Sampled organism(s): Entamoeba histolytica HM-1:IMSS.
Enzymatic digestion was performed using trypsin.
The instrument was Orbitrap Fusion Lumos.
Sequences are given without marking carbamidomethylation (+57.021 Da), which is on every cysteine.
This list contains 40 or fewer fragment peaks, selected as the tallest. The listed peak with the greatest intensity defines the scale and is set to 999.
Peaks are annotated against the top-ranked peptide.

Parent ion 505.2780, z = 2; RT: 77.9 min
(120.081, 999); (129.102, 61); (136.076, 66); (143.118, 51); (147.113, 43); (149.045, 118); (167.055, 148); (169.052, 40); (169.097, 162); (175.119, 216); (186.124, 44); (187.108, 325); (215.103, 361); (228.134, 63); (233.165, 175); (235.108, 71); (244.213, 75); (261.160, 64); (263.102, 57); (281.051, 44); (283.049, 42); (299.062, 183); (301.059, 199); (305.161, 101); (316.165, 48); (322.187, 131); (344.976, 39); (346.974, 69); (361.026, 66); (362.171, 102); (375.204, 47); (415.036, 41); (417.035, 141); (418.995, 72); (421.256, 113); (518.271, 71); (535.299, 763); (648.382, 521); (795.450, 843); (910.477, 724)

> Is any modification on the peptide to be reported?
None to report.

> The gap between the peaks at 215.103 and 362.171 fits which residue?
They sit 147.068 apart, and that matches phenylalanine (F) (residue mass 147.068).

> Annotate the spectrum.
Imm-F (120.081), y1 (175.119), a2 (187.108), b2 (215.103), internal-LN (228.134), internal-FL-CO (233.165), internal-DF-CO (235.108), internal-FL (261.160), internal-DF (263.102), y2-NH3 (305.161), y2 (322.187), b3 (362.171), internal-FLN (375.204), y3 (421.256), y4-NH3 (518.271), y4 (535.299), y5 (648.382), y6 (795.450), y7 (910.477)

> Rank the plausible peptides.
1) VDFLNVFR	99%

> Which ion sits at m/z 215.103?
The ion b2 gives the peak at m/z 215.103; it corresponds to the first 2 residues (VD), charge 1+.